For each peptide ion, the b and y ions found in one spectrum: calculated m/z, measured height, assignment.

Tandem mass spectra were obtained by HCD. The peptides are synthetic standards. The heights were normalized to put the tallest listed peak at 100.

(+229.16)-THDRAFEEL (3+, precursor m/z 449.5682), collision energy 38
	132.102 -> 64 [y1]
	234.642 -> 6 [b2++]
	292.156 -> 4 [b3++]
	331.218 -> 11 [b1]
	370.206 -> 41 [b4++]
	405.725 -> 32 [b5++]
	468.277 -> 6 [b2]
	479.259 -> 55 [b6++]
	543.780 -> 100 [b7++]
	583.304 -> 21 [b3]
	608.293 -> 22 [y5]
	1086.553 -> 2 [b7]

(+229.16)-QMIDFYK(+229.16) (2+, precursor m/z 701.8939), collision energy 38
	358.229 -> 100 [b1]
	376.276 -> 62 [y1]
	489.269 -> 66 [b2]
	539.339 -> 40 [y2]
	602.353 -> 29 [b3]
	686.407 -> 74 [y3]
	717.380 -> 98 [b4]
	801.434 -> 36 [y4]
	864.449 -> 22 [b5]
	914.518 -> 18 [y5]
	1027.512 -> 12 [b6]
	1045.559 -> 30 [y6]

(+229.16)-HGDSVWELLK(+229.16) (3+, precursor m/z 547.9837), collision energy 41
	184.118 -> 3 [b1++]
	212.629 -> 1 [b2++]
	270.142 -> 13 [b3++]
	313.658 -> 17 [b4++]
	363.193 -> 2 [b5++]
	367.229 -> 16 [b1]
	376.276 -> 100 [y1]
	424.251 -> 4 [b2]
	456.232 -> 7 [b6++]
	489.360 -> 86 [y2]
	520.754 -> 13 [b7++]
	539.278 -> 55 [b3]
	602.444 -> 45 [y3]
	626.310 -> 62 [b4]
	725.378 -> 53 [b5]
	731.486 -> 21 [y4]
	911.457 -> 12 [b6]
	917.566 -> 4 [y5]
	1040.500 -> 7 [b7]

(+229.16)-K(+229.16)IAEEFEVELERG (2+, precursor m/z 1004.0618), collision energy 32
	232.140 -> 39 [y2]
	474.267 -> 48 [y4]
	587.428 -> 91 [b1]
	588.855 -> 9 [b6++]
	603.310 -> 9 [y5]
	653.376 -> 67 [b7++]
	700.512 -> 29 [b2]
	702.378 -> 47 [y6]
	702.911 -> 49 [b8++]
	767.432 -> 100 [b9++]
	771.549 -> 20 [b3]
	823.974 -> 20 [b10++]
	888.495 -> 17 [b11++]
	900.592 -> 30 [b4]
	966.546 -> 34 [b12++]
	978.489 -> 34 [y8]
	1029.635 -> 31 [b5]
	1107.532 -> 26 [y9]
	1176.703 -> 8 [b6]
	1236.574 -> 8 [y10]
	1305.745 -> 26 [b7]
	1307.611 -> 23 [y11]
	1404.814 -> 15 [b8]
	1420.695 -> 32 [y12]
	1533.856 -> 13 [b9]

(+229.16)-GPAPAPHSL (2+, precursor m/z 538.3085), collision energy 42
	110.071 -> 14 [immonium H]
	132.102 -> 1 [y1]
	219.134 -> 2 [y2]
	287.192 -> 10 [b1]
	356.193 -> 7 [y3]
	384.244 -> 2 [b2]
	429.245 -> 3 [b7++]
	453.246 -> 6 [y4]
	455.282 -> 75 [b3]
	472.761 -> 2 [b8++]
	552.334 -> 8 [b4]
	621.336 -> 1 [y6]
	623.371 -> 100 [b5]
	720.424 -> 1 [b6]

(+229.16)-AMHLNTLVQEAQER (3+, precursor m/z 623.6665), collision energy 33
	175.119 -> 17 [y1]
	285.157 -> 60 [b3++]
	301.207 -> 5 [b1]
	304.162 -> 5 [y2]
	341.699 -> 30 [b4++]
	380.683 -> 2 [y6++]
	398.720 -> 100 [b5++]
	430.217 -> 2 [y7++]
	432.248 -> 33 [b2]
	449.244 -> 87 [b6++]
	503.257 -> 28 [y4]
	505.786 -> 20 [b7++]
	555.321 -> 8 [b8++]
	569.307 -> 65 [b3]
	619.350 -> 3 [b9++]
	632.300 -> 27 [y5]
	682.391 -> 12 [b4]
	760.358 -> 55 [y6]
	796.434 -> 3 [b5]
	859.427 -> 50 [y7]
	897.481 -> 2 [b6]
	972.511 -> 15 [y8]
	1010.565 -> 2 [b7]
	1073.559 -> 10 [y9]
	1187.601 -> 8 [y10]

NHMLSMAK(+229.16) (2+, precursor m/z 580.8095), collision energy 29
	252.109 -> 100 [b2]
	376.276 -> 21 [y1]
	383.150 -> 73 [b3]
	447.313 -> 31 [y2]
	496.234 -> 30 [b4]
	523.788 -> 22 [y7++]
	578.353 -> 32 [y3]
	583.266 -> 8 [b5]
	665.385 -> 82 [y4]
	714.306 -> 5 [b6]
	778.469 -> 77 [y5]
	785.343 -> 4 [b7]
	909.510 -> 74 [y6]

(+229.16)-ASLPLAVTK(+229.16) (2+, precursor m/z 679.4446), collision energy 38
	301.207 -> 36 [b1]
	376.276 -> 35 [y1]
	388.239 -> 100 [b2]
	429.287 -> 3 [y6++]
	477.323 -> 50 [y2]
	501.323 -> 91 [b3]
	576.392 -> 27 [y3]
	598.376 -> 6 [b4]
	647.429 -> 27 [y4]
	711.460 -> 17 [b5]
	760.513 -> 8 [y5]
	782.497 -> 23 [b6]
	857.566 -> 79 [y6]
	881.566 -> 12 [b7]
	970.650 -> 6 [y7]
	982.613 -> 4 [b8]
	1057.682 -> 9 [y8]